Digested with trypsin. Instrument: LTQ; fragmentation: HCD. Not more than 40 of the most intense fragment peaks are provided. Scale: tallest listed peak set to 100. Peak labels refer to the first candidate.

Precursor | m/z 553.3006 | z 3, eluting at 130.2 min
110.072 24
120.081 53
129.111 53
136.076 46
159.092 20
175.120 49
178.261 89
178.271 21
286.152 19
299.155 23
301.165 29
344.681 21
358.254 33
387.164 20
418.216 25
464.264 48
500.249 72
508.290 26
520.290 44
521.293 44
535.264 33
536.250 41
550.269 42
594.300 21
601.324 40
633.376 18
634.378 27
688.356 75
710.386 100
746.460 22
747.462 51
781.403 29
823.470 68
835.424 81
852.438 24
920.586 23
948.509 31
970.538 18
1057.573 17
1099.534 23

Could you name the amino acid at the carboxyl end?
It is arginine (R).

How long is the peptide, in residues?
14 residues long.

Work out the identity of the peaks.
{"immonium H": 110.072, "immonium F": 120.081, "y1": 175.120, "b5++": 299.155, "y5++": 301.165, "y6++": 344.681, "b3": 387.164, "y7++": 418.216, "y4": 464.264, "b4": 500.249, "b9-H2O++": 520.290, "y5": 601.324, "y6": 688.356, "b6": 710.386, "b7": 823.470, "y7": 835.424, "y8": 948.509, "b8": 970.538, "b9": 1057.573}

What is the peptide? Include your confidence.
RDDIPLLFSHFAAR (near certain, 99%)
Probably mixed in: DVPHSHGVAAAGYVASWYAVR/4 at m/z 554.03, with y4 508.290, b5 536.250, y6 781.403, y7 852.438, b12 1099.534